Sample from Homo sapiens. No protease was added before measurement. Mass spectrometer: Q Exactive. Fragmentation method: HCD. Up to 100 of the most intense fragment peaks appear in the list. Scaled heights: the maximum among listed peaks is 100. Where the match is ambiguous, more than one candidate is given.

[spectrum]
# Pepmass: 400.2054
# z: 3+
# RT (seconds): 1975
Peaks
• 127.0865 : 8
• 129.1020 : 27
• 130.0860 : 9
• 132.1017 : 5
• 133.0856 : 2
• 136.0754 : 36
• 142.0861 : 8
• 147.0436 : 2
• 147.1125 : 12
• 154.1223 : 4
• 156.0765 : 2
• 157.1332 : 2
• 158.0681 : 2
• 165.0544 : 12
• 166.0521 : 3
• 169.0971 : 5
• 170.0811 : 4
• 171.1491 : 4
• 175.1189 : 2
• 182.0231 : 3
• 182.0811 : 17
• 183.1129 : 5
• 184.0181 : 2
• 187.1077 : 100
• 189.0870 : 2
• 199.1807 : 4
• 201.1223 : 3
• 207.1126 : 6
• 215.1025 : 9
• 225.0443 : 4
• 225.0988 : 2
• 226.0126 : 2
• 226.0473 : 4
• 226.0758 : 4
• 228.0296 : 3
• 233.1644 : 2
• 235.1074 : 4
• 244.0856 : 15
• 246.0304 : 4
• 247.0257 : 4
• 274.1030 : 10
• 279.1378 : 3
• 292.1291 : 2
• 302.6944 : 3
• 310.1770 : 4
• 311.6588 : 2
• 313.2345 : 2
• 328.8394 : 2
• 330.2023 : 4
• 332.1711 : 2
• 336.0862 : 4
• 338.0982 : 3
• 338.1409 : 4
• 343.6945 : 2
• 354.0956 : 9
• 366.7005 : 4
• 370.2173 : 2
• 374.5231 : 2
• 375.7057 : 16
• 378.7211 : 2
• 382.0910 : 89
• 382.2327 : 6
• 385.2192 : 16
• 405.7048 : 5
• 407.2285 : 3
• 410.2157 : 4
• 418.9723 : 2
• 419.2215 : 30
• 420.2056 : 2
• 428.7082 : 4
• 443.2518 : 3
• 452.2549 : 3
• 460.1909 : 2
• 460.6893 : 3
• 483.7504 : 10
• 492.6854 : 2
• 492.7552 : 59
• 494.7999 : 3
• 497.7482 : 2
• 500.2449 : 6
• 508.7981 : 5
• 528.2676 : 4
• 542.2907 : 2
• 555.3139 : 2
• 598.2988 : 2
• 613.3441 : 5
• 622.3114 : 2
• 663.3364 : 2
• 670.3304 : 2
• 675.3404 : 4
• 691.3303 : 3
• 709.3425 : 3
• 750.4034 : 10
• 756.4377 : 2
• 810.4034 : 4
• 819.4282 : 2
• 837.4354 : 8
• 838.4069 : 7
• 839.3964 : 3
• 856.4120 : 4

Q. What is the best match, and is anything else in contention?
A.
  DVFSHRFYK, 0.99

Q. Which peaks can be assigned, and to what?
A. y1 (147.1125); y2 (310.1770); y4 (613.3441); y5 (750.4034); y5++ (375.7057); y6 (837.4354); y6++ (419.2215); y7++ (492.7552); y7+++ (328.8394); y8++ (542.2907); b2 (215.1025); y1-H2O (129.1020); y1-NH3 (130.0860); y6-H2O (819.4282); y6-H2O++ (410.2157); y7-H2O++ (483.7504); a2 (187.1077); internal-FS-CO (207.1126); internal-SH (225.0988); internal-FS (235.1074); internal-FSHR (528.2676); immonium Y (136.0754)